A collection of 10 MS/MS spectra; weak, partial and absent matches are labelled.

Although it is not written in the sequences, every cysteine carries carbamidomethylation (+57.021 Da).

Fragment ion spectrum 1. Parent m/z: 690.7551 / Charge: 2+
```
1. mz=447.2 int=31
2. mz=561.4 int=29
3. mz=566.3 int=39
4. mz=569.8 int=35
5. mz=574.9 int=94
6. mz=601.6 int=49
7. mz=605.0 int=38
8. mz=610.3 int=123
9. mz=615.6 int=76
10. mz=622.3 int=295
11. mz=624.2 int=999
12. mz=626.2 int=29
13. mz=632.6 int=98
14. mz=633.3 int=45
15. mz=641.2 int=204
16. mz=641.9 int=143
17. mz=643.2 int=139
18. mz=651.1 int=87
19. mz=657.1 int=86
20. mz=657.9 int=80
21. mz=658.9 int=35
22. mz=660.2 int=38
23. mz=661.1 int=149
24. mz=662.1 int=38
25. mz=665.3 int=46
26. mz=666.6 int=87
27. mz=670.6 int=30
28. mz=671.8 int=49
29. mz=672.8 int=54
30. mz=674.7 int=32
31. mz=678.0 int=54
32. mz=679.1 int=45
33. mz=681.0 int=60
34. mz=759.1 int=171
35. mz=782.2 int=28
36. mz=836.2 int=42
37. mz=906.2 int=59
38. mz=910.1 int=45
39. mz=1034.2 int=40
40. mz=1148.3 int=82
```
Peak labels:
y5	622.3
b6	759.1
b6-98	661.1
b9	1148.3
b7	906.2
y7	836.2
b6-98 iso1	662.1
y5-17	605.0
b5	660.2
b4-98	447.2
Ranking: {"FTS(+79.97)EDVM(+15.99)QNVD": "65%", "FT(+79.97)SEDVM(+15.99)QNVD": "30%"}
The doubt is over which residue is modified.
Species: Arabidopsis thaliana

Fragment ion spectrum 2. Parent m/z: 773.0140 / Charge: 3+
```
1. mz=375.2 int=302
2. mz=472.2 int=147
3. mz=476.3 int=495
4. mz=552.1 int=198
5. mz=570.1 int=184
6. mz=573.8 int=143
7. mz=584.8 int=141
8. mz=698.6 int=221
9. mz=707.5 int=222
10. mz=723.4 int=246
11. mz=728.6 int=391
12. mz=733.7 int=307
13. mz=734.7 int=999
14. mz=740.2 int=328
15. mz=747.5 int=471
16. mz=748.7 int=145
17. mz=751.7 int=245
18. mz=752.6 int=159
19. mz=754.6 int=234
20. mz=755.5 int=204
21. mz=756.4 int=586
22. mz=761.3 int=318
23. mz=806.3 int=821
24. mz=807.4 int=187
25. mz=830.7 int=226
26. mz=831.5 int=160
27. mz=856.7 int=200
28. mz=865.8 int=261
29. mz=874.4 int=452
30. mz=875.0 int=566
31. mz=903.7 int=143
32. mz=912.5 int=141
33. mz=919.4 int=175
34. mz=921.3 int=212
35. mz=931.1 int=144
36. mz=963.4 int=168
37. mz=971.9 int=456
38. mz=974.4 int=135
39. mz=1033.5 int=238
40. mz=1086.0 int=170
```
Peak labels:
y7	806.3
b14^2+	756.4
y4	476.3
b14-18^2+	747.5
b18^2+	971.9
y16^2+	874.4
precursor-98^3+	740.2
y3	375.2
y13^2+	751.7
y9	1033.5
b14-98^2+	707.5
b5-18	552.1
y7 iso1	807.4
b5	570.1
y8	919.4
b20^2+	1086.0
b5-98	472.2
y17^2+	931.1
y10^2+	573.8
b17-18^2+ or b9-17	912.5
y18^2+	974.4
Ranking: {"SS(+79.97)DSLSGTNELLNINSETPMK": "75%", "S(+79.97)SDSLSGTNELLNINSETPMK": "20%", "SSDS(+79.97)LSGTNELLNINSETPMK": "5%"}
The doubt is over which residue is modified.

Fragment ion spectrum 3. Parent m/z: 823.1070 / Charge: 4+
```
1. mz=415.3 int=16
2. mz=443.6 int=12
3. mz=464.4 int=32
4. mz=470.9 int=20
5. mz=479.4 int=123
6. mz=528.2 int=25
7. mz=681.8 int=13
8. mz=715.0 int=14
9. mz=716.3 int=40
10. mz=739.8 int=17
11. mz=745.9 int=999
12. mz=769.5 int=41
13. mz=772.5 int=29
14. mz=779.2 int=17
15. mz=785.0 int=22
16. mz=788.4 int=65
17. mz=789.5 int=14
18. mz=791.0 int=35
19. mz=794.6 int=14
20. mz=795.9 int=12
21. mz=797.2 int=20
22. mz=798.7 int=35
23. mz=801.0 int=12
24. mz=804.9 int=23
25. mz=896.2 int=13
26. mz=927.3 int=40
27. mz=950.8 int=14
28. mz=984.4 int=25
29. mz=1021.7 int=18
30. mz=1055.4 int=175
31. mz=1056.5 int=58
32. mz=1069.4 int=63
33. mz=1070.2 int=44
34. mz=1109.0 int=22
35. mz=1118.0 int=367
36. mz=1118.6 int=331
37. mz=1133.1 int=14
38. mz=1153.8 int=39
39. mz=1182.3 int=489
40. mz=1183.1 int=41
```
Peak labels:
y19^3+	745.9
y21^2+	1182.3
y19^2+	1118.0
b9	1055.4
b9-98^2+	479.4
y21^3+	788.4
y20^3+	769.5
b7	927.3
b6-98	716.3
y20^2+	1153.8
b7^2+	464.4
b8	984.4
Ranking: {"KFS(+79.97)EQNIGAPPSYEEAVSDSRS(+79.97)PVYSER": "45%", "KFS(+79.97)EQNIGAPPSYEEAVSDSRSPVYS(+79.97)ER": "20%", "KFS(+79.97)EQNIGAPPSYEEAVS(+79.97)DSRSPVYSER": "10%", "KFS(+79.97)EQNIGAPPSYEEAVSDS(+79.97)RSPVYSER": "5%"}
The doubt is over which residue is modified.

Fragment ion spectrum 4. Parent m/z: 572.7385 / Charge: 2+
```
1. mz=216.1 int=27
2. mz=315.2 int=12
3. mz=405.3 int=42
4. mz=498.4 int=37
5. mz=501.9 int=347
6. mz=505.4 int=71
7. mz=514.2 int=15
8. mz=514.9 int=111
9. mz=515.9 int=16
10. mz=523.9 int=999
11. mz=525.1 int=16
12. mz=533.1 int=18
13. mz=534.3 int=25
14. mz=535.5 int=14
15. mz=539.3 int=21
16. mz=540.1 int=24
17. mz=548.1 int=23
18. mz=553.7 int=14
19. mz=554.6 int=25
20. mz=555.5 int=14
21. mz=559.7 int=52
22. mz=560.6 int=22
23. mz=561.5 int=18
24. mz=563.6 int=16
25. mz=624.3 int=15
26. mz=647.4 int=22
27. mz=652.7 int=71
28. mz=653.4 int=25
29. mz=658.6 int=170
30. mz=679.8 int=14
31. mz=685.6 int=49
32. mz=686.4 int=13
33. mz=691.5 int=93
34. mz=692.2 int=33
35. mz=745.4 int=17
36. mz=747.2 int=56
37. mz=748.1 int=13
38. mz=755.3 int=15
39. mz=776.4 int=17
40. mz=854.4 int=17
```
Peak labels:
precursor-98^2+	523.9
y3	405.3
b4	498.4
y4	534.3
y5	647.4
Ranking: {"TS(+79.97)NDLEMVR": "50%", "T(+79.97)SNDLEMVR": "40%"}
The doubt is over which residue is modified.

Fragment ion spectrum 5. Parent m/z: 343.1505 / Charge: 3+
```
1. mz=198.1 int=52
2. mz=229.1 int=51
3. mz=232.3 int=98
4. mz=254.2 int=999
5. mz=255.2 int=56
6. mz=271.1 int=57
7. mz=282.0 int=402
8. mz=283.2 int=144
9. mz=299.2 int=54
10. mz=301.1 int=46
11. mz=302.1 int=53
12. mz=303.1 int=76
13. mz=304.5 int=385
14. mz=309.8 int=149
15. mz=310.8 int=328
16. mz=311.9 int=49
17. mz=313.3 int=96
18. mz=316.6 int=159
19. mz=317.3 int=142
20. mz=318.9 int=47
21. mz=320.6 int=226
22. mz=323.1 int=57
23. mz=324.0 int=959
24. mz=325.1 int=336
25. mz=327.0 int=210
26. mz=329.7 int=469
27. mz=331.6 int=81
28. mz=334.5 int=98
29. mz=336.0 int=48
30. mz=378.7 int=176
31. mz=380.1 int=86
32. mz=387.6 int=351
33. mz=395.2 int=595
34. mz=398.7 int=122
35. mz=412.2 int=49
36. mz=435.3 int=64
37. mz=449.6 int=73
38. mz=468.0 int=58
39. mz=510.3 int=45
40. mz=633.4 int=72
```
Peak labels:
b2	254.2
y3	395.2
y5^2+	304.5
y6^2+	387.6
precursor-98^3+	310.8
b5^2+	317.3
b6^2+	398.7
y2	232.3
b5	633.4
y4	510.3
Ranking: {"RPS(+79.97)PDYGR": "95%"}
Chemical formula: C40H63N14O16P; Residues whose order the peaks leave open: R1-P2, G7-R8

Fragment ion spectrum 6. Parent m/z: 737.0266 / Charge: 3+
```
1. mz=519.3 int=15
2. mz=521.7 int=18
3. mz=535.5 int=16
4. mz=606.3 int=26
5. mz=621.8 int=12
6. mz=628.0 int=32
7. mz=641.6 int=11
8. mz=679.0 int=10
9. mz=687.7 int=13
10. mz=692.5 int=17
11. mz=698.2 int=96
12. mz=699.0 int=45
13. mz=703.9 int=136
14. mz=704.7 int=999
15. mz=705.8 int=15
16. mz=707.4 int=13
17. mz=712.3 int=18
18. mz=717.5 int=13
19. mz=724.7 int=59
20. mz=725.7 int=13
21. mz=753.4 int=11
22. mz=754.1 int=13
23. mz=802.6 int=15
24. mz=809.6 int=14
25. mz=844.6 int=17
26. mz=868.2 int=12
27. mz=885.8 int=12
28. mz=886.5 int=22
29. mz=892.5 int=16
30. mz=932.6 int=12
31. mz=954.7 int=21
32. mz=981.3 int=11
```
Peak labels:
precursor-98^3+	704.7
b5	606.3
b17-98^2+	954.7
Ranking: {"LVQHQPTQHPTSEELS(+79.97)IGK": "50%", "LVQHQPTQHPTS(+79.97)EELSIGK": "35%", "LVQHQPTQHPT(+79.97)SEELSIGK": "10%"}
The doubt is over which residue is modified.

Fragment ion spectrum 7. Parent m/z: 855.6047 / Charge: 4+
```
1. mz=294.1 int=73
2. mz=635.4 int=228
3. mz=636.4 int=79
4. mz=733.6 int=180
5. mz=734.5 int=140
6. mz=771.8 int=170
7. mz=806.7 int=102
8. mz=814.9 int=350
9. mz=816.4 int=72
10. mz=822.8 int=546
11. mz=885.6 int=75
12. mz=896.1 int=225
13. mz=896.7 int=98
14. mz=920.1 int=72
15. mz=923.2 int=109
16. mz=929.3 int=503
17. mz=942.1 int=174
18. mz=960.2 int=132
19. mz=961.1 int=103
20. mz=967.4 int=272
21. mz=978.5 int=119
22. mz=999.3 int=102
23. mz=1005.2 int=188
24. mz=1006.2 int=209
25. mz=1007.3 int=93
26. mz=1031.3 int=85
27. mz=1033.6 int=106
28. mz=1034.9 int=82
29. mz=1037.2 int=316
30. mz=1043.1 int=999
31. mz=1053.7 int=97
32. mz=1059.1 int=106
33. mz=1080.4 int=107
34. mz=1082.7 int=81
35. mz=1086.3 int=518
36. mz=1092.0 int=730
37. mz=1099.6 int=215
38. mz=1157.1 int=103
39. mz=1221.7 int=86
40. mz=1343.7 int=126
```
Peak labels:
b28^3+	1043.1
b29^3+	1092.0
y29^3+	1086.3
b25^3+	929.3
b22^3+	814.9
y24^3+ or b26^3+	967.4
y5	635.4
b24^3+ or y23-98^3+	896.1
b20^2+	1099.6
b18^2+	1006.2
b27^3+	1005.2
b20^3+	733.6
b17^2+	942.1
b21^3+	771.8
b24^2+ or y23-98^2+	1343.7
y8	978.5
b21^2+	1157.1
b22^2+	1221.7
y5 iso1	636.4
y2	294.1
Ranking: {"YGGDAGDRS(+79.97)PTHYPQAEEGEDEDEVNNLFK": "70%", "YGGDAGDRSPTHY(+79.97)PQAEEGEDEDEVNNLFK": "15%", "Y(+79.97)GGDAGDRSPTHYPQAEEGEDEDEVNNLFK": "10%", "YGGDAGDRSPT(+79.97)HYPQAEEGEDEDEVNNLFK": "5%"}
The doubt is over which residue is modified.

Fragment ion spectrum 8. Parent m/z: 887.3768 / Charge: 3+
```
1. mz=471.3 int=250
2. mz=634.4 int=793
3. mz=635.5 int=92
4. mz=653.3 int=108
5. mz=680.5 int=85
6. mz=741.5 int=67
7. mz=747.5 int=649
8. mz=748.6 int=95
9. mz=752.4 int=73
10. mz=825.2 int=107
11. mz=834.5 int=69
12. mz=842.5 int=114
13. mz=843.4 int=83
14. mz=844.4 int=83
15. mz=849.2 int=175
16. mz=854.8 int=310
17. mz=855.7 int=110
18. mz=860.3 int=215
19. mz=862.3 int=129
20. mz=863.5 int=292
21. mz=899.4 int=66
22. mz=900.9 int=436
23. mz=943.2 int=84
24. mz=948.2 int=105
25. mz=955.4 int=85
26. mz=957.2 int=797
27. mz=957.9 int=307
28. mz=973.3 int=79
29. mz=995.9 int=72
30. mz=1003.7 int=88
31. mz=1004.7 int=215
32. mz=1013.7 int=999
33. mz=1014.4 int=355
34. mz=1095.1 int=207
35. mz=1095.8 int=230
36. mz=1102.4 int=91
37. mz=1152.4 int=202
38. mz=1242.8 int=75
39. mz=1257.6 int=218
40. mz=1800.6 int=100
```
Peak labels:
b18^2+	1013.7
b17^2+	957.2
y5	634.4
y6	747.5
y15^2+ or b16^2+	900.9
precursor-98^3+	854.8
b15-18^2+	863.5
y4	471.3
b19^2+	1095.8
b22^2+	1257.6
b8	860.3
b20^2+	1152.4
y7-18	842.5
b16	1800.6
y6 iso1	748.6
y5 iso1	635.5
b10	1102.4
b9-18	955.4
b9	973.3
b13-18^2+	741.5
Ranking: {"EGEEANTELES(+79.97)DDEDGLIYNPLK": "85%"}
Chemical formula: C108H167N26O50P; Residues whose order the peaks leave open: E1-E8, S11-G16, P21-L22

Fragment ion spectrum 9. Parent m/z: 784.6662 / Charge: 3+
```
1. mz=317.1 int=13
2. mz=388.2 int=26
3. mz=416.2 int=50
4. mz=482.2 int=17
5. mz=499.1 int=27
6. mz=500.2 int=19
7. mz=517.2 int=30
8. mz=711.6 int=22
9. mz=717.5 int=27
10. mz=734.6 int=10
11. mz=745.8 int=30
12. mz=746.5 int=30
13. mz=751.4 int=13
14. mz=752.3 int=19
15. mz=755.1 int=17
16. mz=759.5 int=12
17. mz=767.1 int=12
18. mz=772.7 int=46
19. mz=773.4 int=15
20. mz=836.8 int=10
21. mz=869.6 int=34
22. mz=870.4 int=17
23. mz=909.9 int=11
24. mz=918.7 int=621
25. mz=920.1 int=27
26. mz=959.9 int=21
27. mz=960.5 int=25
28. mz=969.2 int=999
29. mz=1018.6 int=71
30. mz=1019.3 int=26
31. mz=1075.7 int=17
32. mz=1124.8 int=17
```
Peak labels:
y17^2+	969.2
y16^2+	918.7
y18^2+	1018.6
b4	416.2
b5	517.2
b5-18	499.1
y19^3+	717.5
y17-98^2+	920.1
a4	388.2
y17-18^2+	959.9
Ranking: {"DSNVTPDDDVSGMRS(+79.97)PSAFFK": "60%", "DSNVTPDDDVSGMRSPS(+79.97)AFFK": "20%", "DSNVTPDDDVS(+79.97)GMRSPSAFFK": "5%"}
The doubt is over which residue is modified.

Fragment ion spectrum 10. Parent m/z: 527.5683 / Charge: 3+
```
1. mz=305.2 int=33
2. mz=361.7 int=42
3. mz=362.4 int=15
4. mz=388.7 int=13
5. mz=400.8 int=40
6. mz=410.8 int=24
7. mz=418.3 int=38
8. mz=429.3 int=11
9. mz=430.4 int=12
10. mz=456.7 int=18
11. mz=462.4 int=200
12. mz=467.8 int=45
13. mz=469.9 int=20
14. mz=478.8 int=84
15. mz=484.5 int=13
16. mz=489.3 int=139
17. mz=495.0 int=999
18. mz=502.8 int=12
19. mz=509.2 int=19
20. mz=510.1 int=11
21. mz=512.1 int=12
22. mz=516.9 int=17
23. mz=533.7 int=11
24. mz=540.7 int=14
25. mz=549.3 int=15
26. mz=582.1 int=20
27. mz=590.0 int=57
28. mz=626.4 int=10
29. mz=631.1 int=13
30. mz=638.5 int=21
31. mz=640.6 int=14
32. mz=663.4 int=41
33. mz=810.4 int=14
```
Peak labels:
precursor-98^3+	495.0
b11-98^2+	590.0
b9-98^2+	467.8
y6	663.4
y4	418.3
y3	305.2
b8-98^2+	410.8
Ranking: {"S(+79.97)RGS(+79.97)LGSLNMITGK": "55%", "S(+79.97)RGSLGS(+79.97)LNMITGK": "20%", "SRGS(+79.97)LGS(+79.97)LNMITGK": "15%"}
The doubt is over which residue is modified.

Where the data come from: The sample under study is from Arabidopsis thaliana. The digestion used trypsin. Measurements were performed with LTQ Orbitrap as the instrument. MS2 resolution: low (0.5 m/z tolerance).